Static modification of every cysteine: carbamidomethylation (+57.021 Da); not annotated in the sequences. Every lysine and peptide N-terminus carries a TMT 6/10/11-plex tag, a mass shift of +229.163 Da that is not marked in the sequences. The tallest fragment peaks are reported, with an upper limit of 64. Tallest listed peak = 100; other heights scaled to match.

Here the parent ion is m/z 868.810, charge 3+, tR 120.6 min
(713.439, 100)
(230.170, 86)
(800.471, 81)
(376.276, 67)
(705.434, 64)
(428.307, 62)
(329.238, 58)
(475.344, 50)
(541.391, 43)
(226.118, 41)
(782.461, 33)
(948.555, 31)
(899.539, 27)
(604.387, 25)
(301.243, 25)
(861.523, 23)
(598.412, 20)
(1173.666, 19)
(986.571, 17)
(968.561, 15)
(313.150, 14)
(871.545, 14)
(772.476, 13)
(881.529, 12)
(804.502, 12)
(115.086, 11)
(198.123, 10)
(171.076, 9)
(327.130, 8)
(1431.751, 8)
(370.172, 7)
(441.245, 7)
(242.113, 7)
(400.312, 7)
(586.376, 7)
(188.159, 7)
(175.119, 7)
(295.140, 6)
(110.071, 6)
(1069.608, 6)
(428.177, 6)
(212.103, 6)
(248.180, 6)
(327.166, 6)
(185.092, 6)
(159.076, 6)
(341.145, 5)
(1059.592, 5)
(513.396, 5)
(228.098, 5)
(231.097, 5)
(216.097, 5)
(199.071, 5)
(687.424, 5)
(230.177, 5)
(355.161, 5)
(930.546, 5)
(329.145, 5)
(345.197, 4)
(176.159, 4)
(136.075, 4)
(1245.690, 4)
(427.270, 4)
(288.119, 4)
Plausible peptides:
* VVLGDSVSTGTADPQSGVTEVK [very strong]
Mods: only the fixed ones
Molecular formula: C106[13C]8H192N26[15N]2O40
Explained intensity: 89%
Bonds covered: 17 of 21
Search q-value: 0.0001
Observed mass: 2603.408 Da
Residues the ladder does not order: T9-T11, A12-D13, P14-Q15
Interpreted peaks:
159.076,int(TG)
198.123,int(PQ-CO)
216.097,int(QS)
226.118,int(PQ)
230.170,tag ion
231.097,int(TE)
288.119,int(TAD)
295.140,int(PQS-H2O)
301.243,a1
313.150,int(PQS)
329.238,b1
341.145,int(DPQ)
370.172,int(PQSG)
376.276,y1
400.312,a2
428.177,int(DPQS)
428.307,b2
475.344,y2
513.396,a3
541.391,b3
586.376,y3-H2O
598.412,b4
604.387,y3
687.424,y4-H2O
705.434,y4
713.439,b5
772.476,a6
782.461,b6-H2O
800.471,b6
804.502,y5
861.523,y6
871.545,a7
881.529,b7-H2O
899.539,b7
930.546,y7-H2O
948.555,y7
968.561,b8-H2O
986.571,b8
1059.592,y8-NH3
1069.608,b9-H2O
1173.666,y9
1245.690,b11
1431.751,b13

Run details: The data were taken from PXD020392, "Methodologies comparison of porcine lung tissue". Biological source: Sus scrofa domesticus. Sample details: material: lung tissue; tmt mix: control and hydrogen sulfide inhalation lung samples; fraction: fraction 4. The sample was digested using trypsin. For these measurements the instrument was Orbitrap Fusion Lumos and fragmentation was done by HCD.